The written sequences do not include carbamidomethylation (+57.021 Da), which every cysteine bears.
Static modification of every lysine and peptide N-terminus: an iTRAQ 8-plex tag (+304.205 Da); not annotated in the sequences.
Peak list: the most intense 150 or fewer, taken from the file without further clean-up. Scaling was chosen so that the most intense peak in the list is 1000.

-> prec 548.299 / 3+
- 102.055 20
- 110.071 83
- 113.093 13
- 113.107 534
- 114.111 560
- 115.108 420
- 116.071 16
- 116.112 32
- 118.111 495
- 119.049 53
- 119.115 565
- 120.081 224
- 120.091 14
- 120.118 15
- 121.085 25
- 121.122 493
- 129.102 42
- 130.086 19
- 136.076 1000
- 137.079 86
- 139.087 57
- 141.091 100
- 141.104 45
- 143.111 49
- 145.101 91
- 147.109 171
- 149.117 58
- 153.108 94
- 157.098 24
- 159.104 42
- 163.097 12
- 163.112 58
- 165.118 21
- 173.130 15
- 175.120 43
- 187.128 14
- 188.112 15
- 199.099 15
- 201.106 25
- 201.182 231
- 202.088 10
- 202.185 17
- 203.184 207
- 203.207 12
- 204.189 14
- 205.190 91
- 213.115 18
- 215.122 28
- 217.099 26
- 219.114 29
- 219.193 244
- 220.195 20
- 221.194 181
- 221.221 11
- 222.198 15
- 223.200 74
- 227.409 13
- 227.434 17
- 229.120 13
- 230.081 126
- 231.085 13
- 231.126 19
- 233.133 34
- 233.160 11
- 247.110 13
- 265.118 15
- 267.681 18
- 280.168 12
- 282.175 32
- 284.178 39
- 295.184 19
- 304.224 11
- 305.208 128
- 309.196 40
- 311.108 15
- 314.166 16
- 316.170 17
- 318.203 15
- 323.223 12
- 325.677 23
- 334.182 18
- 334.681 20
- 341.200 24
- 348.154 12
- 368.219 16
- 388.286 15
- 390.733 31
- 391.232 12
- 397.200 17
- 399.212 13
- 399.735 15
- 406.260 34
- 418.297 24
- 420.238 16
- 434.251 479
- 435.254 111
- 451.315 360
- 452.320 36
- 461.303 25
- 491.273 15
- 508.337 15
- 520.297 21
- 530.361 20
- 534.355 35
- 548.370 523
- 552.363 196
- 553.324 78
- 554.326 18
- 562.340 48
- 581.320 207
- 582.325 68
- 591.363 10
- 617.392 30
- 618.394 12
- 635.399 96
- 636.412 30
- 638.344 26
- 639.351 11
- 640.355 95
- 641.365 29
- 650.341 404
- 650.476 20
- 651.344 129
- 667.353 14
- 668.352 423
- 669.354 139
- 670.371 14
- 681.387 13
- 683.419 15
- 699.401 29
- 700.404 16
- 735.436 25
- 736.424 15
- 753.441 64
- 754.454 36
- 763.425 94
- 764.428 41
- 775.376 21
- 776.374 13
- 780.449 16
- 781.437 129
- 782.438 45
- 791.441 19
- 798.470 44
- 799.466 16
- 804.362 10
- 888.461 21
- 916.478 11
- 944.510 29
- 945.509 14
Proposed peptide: EFSIYM[+15.9949]TK - confident
Calculated monoisotopic mass: 1641.8898 Da
Cleavages seen: 7 of 7
Residues the ladder does not order: none
Identified fragments: 102.06 = E immonium; 113.11 = tag reporter; 114.11 = tag reporter; 115.11 = tag reporter; 116.11 = tag reporter; 118.11 = tag reporter; 119.12 = tag reporter; 120.12 = tag reporter; 121.12 = tag reporter; 136.08 = Y immonium; 137.08 = Y immonium isotope; 267.68 = y2-H2O²⁺; 341.20 = y3-H2O²⁺; 406.26 = a1; 434.25 = b1; 435.25 = b1 isotope; 451.32 = y1; 452.32 = y1 isotope; 534.36 = y2-H2O; 552.36 = y2; 553.32 = a2; 554.33 = a2 isotope; 581.32 = b2; 582.33 = b2 isotope; 635.40 = y3-CH4SO; 640.36 = a3; 650.34 = b3-H2O; 651.34 = b3-H2O isotope; 668.35 = b3; 669.35 = b3 isotope; 681.39 = y3-H2O; 699.40 = y3; 700.40 = y3 isotope; 753.44 = a4; 763.43 = b4-H2O; 764.43 = b4-H2O isotope; 781.44 = b4; 782.44 = b4 isotope; 944.51 = b5; 945.51 = b5 isotope

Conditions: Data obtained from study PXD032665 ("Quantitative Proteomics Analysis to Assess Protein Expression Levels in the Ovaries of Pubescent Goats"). Sampled organism(s): Capra hircus. Sample details: strain: Anhui white goat; material: ovary; itraq mix: prepubertal and pubertal ovaries. Digestion of the proteins employed trypsin. Measured on Q Exactive HF.